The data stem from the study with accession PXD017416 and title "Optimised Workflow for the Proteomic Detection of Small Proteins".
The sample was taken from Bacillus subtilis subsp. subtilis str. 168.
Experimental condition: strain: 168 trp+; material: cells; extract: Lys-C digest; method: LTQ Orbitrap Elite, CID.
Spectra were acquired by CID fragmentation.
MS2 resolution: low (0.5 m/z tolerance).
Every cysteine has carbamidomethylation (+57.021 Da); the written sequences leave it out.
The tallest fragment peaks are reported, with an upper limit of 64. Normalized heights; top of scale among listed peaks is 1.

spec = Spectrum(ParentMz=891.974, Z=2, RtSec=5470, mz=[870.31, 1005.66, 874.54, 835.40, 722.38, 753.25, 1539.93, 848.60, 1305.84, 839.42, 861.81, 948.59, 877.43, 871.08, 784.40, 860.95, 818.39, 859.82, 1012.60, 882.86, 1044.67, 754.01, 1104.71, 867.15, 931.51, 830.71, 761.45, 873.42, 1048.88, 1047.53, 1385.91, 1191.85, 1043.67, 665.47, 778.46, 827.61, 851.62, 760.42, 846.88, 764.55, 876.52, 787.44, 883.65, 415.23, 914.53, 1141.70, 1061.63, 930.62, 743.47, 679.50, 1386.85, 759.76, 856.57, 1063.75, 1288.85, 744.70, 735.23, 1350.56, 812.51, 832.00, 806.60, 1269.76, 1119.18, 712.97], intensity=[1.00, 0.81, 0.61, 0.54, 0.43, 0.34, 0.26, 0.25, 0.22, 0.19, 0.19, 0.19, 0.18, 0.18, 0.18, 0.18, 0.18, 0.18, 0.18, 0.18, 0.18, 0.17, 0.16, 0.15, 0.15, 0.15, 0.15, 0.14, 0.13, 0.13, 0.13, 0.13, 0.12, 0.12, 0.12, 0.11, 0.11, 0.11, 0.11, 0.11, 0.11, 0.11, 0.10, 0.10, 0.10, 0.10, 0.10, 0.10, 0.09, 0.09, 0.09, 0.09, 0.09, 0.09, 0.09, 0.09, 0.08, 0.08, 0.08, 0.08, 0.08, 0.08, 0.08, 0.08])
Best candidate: NTYVNSVGILGSYK[+43.0058]PK (prob. 80%); or NTYVNSVGILGSYKPK[+43.0058] (prob. 5%)
Localization is not certain.
Protein: Dimodular nonribosomal peptide synthase (dhbF, P45745); Organism: Bacillus subtilis; Measured neutral mass: 1781.933 Da
Peak assignments for the leading candidate:
  1005.66 y9
  835.40 y7 or b8
  722.38 y6
  1539.93 b14
  1305.84 y12
  948.59 y8 or b9
  818.39 b8-NH3 or y7-NH3
  1044.67 b10-NH3
  1104.71 y10
  931.51 b9-NH3 or y8-NH3
  761.45 b7-NH3
  1191.85 y11
  1043.67 b10-H2O
  665.47 y5
  778.46 b7
  760.42 b7-H2O
  415.23 y3
  1061.63 b10
  930.62 b9-H2O or y8-H2O
  679.50 b6